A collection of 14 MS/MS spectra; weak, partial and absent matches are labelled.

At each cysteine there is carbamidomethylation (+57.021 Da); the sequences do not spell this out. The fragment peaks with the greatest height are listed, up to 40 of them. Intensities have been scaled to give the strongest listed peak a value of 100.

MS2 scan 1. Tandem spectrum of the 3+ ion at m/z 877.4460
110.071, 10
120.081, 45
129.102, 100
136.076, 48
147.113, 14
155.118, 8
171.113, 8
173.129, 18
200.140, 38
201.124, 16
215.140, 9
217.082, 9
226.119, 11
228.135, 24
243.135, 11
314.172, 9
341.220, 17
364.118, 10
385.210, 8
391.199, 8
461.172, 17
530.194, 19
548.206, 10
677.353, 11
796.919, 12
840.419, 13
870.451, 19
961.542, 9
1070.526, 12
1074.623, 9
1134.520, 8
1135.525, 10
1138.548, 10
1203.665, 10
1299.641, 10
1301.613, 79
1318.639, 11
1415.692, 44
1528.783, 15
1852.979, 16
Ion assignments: none made
Candidates, best first: unknown

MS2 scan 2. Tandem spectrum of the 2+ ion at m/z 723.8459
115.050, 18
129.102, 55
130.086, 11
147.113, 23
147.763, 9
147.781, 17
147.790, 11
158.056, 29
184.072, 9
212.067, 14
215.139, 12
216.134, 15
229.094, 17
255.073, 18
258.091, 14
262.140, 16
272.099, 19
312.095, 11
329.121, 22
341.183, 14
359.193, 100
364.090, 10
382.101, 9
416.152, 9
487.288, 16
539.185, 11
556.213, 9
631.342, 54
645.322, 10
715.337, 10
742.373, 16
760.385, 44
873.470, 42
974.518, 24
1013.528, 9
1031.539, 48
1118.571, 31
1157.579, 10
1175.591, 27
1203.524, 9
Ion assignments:
* 147.113 = y1
* 262.140 = y2
* 359.193 = y3
* 487.288 = y4
* 631.342 = y6
* 760.385 = y7
* 873.470 = y8
* 974.518 = y9
* 1031.539 = y10
* 1118.571 = y11
* 1175.591 = y12
* 129.102 = y1-H2O
* 130.086 = y1-NH3
* 341.183 = y3-H2O
* 742.373 = y7-H2O
* 1013.528 = y10-H2O
* 1157.579 = y12-H2O
* 215.139 = internal TL
* 216.134 = internal SK
Candidates, best first:
- [Acetyl]-NN[Deamidated]GSGTLEGSKPDK, probability 0.45
- [Acetyl]-N[Deamidated]NGSGTLEGSKPDK, probability 0.35
- [Acetyl]-NNGSGTLEGSKPDK selected as M+1, probability 0.10

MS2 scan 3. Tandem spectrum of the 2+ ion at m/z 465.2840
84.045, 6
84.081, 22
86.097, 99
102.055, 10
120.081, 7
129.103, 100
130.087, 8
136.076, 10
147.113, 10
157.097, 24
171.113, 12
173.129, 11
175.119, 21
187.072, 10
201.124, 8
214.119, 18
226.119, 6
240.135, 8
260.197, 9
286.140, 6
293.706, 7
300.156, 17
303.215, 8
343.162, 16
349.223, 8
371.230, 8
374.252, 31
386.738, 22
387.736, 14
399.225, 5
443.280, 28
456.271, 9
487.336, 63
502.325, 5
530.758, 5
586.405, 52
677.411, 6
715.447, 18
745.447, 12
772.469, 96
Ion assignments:
* 175.119 = y1
* 303.215 = y2
* 374.252 = y3
* 487.336 = y4
* 586.405 = y5
* 293.706 = y5^2+
* 715.447 = y6
* 772.469 = y7
* 386.738 = y7^2+
* 349.223 = y6-H2O^2+
* 187.072 = internal GE
* 286.140 = internal GEV
* 399.225 = internal GEVL
* 84.045 = imm. E-H2O
* 84.081 = imm. K-NH3
* 86.097 = imm. L/I
* 102.055 = imm. E
Candidates, best first:
- [Acetyl]-LGEVLAKR selected as M+2, probability 0.90

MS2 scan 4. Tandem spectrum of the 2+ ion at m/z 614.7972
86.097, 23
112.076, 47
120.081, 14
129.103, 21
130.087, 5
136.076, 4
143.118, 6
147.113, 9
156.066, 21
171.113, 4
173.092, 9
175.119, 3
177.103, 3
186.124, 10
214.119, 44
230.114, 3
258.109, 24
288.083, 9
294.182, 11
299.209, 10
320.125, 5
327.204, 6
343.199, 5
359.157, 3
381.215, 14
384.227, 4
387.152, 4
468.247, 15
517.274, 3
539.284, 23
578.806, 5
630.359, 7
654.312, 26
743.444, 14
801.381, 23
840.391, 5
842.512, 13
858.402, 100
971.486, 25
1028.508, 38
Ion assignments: none made
Candidates, best first: not identified

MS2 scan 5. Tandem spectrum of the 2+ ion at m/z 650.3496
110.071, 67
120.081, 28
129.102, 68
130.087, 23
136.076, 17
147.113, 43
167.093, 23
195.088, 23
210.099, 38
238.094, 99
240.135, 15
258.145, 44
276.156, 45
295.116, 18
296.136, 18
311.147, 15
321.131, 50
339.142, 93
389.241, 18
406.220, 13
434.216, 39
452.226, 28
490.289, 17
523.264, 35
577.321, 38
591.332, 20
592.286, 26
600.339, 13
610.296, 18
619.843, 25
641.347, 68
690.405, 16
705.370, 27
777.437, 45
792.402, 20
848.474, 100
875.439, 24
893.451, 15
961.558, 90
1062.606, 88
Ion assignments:
* 147.113 = y1
* 276.156 = y2
* 389.241 = y3
* 490.289 = y4
* 577.321 = y5
* 690.405 = y6
* 777.437 = y7
* 848.474 = y8
* 961.558 = y9
* 1062.606 = y10
* 600.339 = y11^2+
* 129.102 = y1-H2O
* 130.087 = y1-NH3
* 258.145 = y2-H2O
* 591.332 = y11-H2O^2+
* 110.071 = imm. H
Candidates, best first:
- [Acetyl]-GHTIASISTIEK selected as M+1, probability 0.99

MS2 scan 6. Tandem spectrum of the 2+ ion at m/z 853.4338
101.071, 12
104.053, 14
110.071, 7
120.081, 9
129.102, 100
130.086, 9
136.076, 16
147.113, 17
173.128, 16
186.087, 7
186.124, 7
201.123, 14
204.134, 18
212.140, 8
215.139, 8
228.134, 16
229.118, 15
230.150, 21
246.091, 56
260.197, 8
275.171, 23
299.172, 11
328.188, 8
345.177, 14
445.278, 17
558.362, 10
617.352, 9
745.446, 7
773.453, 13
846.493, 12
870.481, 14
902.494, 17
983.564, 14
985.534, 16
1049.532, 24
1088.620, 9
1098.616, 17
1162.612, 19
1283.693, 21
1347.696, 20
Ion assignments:
* 147.113 = y1
* 204.134 = y2
* 275.171 = y3
* 445.278 = y5
* 558.362 = y6
* 773.453 = y8
* 902.494 = y9
* 1049.532 = y10
* 1162.612 = y11
* 1347.696 = y13
* 246.091 = b2
* 129.102 = y1-H2O
* 130.086 = y1-NH3
* 186.124 = y2-H2O
* 985.534 = y10-CH4SO
* 1098.616 = y11-CH4SO
* 1283.693 = y13-CH4SO
* 299.172 = internal IGQ
* 101.071 = imm. Q
* 104.053 = imm. M
Candidates, best first:
- MNIGQLM[Oxidation]ESQLGLAGK, probability 0.99

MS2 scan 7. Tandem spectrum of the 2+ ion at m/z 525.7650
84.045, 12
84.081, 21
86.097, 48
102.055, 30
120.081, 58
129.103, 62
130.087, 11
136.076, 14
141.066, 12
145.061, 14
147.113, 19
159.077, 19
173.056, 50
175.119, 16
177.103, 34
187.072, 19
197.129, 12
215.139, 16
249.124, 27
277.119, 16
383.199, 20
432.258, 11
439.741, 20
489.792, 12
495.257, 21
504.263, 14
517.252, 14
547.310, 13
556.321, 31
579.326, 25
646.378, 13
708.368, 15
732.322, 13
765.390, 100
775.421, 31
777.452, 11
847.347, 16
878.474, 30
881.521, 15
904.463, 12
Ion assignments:
* 175.119 = y1
* 432.258 = y3
* 579.326 = y4
* 708.368 = y5
* 765.390 = y6
* 383.199 = y6^2+
* 878.474 = y7
* 439.741 = y7^2+
* 84.045 = imm. E-H2O
* 84.081 = imm. K-NH3
* 86.097 = imm. L/I
* 102.055 = imm. E
* 120.081 = imm. F
Candidates, best first:
- [Acetyl]-EIGEFKER selected as M+1, probability 0.99

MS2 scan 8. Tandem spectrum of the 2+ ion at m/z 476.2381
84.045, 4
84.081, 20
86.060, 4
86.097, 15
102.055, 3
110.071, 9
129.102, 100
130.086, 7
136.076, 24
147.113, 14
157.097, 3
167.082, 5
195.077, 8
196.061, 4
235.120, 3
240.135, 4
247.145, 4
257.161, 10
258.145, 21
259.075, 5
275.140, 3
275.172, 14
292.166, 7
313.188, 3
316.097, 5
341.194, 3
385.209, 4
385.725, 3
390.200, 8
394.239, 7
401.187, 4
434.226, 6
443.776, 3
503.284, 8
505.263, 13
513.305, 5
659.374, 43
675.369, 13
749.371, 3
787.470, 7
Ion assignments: none made
Candidates, best first: no peptide assigned

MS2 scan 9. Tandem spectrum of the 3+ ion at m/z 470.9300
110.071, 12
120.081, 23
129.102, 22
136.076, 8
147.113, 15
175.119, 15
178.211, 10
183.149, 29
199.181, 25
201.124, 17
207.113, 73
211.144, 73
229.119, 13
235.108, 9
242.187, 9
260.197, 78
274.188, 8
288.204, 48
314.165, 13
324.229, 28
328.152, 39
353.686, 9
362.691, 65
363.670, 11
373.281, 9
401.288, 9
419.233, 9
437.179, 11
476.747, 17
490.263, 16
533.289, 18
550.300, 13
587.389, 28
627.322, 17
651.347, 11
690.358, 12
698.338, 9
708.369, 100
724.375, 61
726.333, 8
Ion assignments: none made
Candidates, best first: unidentified

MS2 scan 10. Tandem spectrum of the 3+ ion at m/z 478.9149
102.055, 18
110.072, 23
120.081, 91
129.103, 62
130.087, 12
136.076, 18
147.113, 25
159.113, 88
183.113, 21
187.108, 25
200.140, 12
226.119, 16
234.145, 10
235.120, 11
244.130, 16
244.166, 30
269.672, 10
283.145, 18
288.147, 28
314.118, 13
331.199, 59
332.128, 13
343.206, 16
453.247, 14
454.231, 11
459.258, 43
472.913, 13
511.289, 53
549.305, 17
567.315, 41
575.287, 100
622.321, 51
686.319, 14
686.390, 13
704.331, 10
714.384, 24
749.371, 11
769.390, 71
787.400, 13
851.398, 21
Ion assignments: none made
Candidates, best first: unknown

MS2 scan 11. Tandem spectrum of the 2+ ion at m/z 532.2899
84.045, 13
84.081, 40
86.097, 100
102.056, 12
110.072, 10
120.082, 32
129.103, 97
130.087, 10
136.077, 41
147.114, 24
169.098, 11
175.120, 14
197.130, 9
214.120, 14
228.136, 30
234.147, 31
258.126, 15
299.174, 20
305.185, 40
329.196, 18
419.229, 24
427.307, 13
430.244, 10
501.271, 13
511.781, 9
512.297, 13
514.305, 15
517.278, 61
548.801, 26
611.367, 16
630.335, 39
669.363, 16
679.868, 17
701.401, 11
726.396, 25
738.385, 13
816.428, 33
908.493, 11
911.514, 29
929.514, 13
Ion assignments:
* 147.114 = y1
* 234.147 = y2
* 305.185 = y3
* 419.229 = y4
* 129.103 = y1-H2O
* 130.087 = y1-NH3
* 514.305 = y5-H2O
* 299.174 = internal INA
* 84.081 = imm. K-NH3
* 86.097 = imm. L/I
* 120.082 = imm. F
Candidates, best first:
- [Acetyl]-PMLFINASK selected as M+1, probability 0.99

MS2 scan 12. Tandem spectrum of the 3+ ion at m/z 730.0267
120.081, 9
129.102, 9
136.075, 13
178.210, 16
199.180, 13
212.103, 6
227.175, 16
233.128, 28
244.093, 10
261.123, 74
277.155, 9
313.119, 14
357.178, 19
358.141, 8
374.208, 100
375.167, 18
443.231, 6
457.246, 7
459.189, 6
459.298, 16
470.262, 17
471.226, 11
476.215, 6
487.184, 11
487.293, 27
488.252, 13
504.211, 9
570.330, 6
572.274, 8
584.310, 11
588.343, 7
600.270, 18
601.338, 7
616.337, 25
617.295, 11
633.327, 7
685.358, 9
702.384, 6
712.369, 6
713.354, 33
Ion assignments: none made
Candidates, best first: unknown

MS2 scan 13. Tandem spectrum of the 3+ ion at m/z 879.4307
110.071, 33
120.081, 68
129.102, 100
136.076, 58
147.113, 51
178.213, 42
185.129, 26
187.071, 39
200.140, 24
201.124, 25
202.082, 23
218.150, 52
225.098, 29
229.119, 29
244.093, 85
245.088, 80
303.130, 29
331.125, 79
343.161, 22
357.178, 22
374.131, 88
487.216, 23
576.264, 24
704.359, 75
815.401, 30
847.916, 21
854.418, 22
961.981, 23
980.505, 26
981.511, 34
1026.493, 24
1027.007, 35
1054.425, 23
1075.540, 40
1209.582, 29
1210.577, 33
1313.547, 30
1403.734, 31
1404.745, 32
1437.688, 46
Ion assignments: none made
Candidates, best first: not identified

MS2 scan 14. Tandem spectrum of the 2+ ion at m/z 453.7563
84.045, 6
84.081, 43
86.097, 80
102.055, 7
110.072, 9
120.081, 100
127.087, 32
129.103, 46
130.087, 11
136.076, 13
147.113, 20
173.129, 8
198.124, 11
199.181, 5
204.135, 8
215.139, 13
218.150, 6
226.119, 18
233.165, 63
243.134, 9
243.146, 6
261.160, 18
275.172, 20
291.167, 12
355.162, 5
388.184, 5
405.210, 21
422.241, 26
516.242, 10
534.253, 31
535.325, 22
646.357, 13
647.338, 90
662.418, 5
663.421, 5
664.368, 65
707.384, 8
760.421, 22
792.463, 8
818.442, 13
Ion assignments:
* 147.113 = y1
* 218.150 = y2
* 275.172 = y3
* 422.241 = y4
* 535.325 = y5
* 664.368 = y6
* 792.463 = y7
* 129.103 = y1-H2O
* 130.087 = y1-NH3
* 405.210 = y4-NH3
* 646.357 = y6-H2O
* 647.338 = y6-NH3
* 215.139 = internal EL-CO
* 233.165 = internal LF-CO
* 243.134 = internal EL
* 261.160 = internal LF
* 84.045 = imm. E-H2O
* 84.081 = imm. K-NH3
* 86.097 = imm. L/I
* 102.055 = imm. E
* 120.081 = imm. F
Candidates, best first:
- [Acetyl]-AKELFGAK selected as M+1, probability 0.90

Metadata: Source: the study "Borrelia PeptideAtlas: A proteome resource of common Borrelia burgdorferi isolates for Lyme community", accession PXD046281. The sample is from Borreliella burgdorferi. Cultured spirochetes; membrane proteins enriched by surface biotinylation, total proteome fractionated by high pH reversed-phase chromatography; tryptic digests analysed by LC-MS/MS (Q Exactive and other instruments).